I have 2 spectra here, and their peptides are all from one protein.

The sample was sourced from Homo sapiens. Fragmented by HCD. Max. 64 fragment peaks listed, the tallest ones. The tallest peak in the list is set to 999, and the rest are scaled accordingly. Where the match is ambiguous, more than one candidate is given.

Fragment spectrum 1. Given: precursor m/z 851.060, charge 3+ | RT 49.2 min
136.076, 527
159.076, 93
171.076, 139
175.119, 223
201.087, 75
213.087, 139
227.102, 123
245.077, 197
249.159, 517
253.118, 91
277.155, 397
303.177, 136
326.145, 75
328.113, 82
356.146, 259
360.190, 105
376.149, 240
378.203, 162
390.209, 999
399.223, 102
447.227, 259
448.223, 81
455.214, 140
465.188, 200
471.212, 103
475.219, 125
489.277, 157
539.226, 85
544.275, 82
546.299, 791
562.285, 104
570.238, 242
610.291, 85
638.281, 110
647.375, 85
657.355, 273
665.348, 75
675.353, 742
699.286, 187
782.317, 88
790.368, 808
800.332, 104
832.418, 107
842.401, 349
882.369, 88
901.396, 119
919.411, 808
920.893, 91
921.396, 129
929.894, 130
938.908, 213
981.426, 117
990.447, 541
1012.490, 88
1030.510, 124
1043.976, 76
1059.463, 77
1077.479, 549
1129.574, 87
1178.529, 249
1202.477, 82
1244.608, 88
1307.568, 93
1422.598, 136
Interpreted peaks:
136.076	Imm-Y
159.076	int(SA)
175.119	y1
201.087	int(AE)
227.102	int(PE)
245.077	int(DE)
249.159	a2
277.155	b2
303.177	y2
356.146	int(PEE)
360.190	b3-H2O
378.203	b3
390.209	y3
399.223	int(LTSP)
447.227	b4-H2O
455.214	int(PEEV)
489.277	y4
544.275	b5-H2O
546.299	y5
562.285	b5
570.238	int(PEEVD)
657.355	b6-H2O
665.348	int(PLPEEV)
699.286	int(PEEVDE)
790.368	y7
901.396	y8-H2O
919.411	y8
929.894	y17-H2O^2
938.908	y17^2
990.447	y9
1012.490	b9-H2O
1030.510	b9
1043.976	y19^2
1059.463	y10-H2O
1077.479	y10
1129.574	b10
1178.529	y11
1244.608	b11
1307.568	y12
1422.598	y13
Suggested sequence: YLTSPLPEEVDETSAEDEGVSQR
P(correct): 99%
Not ruled out: nothing close

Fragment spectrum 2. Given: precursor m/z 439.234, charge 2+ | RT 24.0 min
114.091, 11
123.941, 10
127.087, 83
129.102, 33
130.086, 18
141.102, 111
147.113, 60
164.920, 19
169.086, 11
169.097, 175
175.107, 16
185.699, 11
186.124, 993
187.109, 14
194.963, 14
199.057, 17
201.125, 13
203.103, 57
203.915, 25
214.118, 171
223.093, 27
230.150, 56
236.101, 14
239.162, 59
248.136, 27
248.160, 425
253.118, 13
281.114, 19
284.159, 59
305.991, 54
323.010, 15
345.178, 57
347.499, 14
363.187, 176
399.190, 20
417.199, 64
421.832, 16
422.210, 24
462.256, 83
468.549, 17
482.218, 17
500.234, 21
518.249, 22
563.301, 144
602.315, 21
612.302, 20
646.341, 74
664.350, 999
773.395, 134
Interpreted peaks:
129.102	y1-H2O
130.086	y1-NH3
147.113	y1
175.107	int(TT-CO)
186.124	a2
201.125	int(VT)
203.103	int(TT)
214.118	b2
230.150	y2-H2O
248.160	y2
345.178	y3-H2O
363.187	y3
399.190	b4-NH3
417.199	int(TTVD)
462.256	y4
563.301	y5
612.302	b6-H2O
646.341	y6-H2O
664.350	y6
Suggested sequence: NVTTVDTK
P(correct): 99%
Not ruled out: nothing close

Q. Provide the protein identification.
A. Chloride intracellular channel protein 1 (CLIC1, O00299).

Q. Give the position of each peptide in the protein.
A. NVTTVDTK (42-49), YLTSPLPEEVDETSAEDEGVSQR (143-165).

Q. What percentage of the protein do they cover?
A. 31 of 241 residues (13%).